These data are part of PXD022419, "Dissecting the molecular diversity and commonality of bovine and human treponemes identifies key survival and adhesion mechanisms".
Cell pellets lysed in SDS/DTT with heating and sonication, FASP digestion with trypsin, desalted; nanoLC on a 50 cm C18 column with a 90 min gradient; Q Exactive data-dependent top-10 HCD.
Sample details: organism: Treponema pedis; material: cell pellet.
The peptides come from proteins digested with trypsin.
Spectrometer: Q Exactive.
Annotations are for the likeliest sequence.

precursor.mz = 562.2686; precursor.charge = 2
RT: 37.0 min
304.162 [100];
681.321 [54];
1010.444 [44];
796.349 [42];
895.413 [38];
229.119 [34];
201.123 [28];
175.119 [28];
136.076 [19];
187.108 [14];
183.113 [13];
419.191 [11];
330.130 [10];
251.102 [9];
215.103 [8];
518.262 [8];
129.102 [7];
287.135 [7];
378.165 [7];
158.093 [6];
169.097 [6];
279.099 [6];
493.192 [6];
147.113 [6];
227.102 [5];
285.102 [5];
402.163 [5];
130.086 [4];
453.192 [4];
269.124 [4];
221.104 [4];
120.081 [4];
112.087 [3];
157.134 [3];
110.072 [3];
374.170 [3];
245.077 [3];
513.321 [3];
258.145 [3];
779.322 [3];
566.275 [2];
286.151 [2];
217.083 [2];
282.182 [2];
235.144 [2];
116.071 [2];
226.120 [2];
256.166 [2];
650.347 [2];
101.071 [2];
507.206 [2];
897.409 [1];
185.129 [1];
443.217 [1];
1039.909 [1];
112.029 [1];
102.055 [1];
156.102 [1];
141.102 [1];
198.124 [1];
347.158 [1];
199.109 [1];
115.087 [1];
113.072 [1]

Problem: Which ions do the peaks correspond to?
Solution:
ion	m/z
y1	175.119
y2	304.162
y3	419.191
y4	518.262
y5	681.321
y6	796.349
y7	895.413
y8	1010.444
b2	229.119
b4	443.217
y1-NH3	158.093
y2-H2O	286.151
y2-NH3	287.135
y3-NH3	402.163
y6-NH3	779.322
a2	201.123
internal DV-CO	187.108
internal DV	215.103
internal DE-CO	217.083
internal DE	245.077
internal DY-CO	251.102
internal DY	279.099
internal DVD	330.130
internal VDY	378.165
internal DVDY	493.192
internal YVDE	507.206
Imm-E	102.055
Imm-R-NH3	112.087
Imm-Y	136.076

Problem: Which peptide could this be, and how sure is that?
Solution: {"IDVDYVDER": "confident, 99%"}

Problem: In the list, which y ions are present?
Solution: y1, y2, y3, y4, y5, y6, y7 and y8.

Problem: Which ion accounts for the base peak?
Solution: The peak at m/z 304.162 is assigned to y2, which represents the last 2 residues (ER), charge 1+.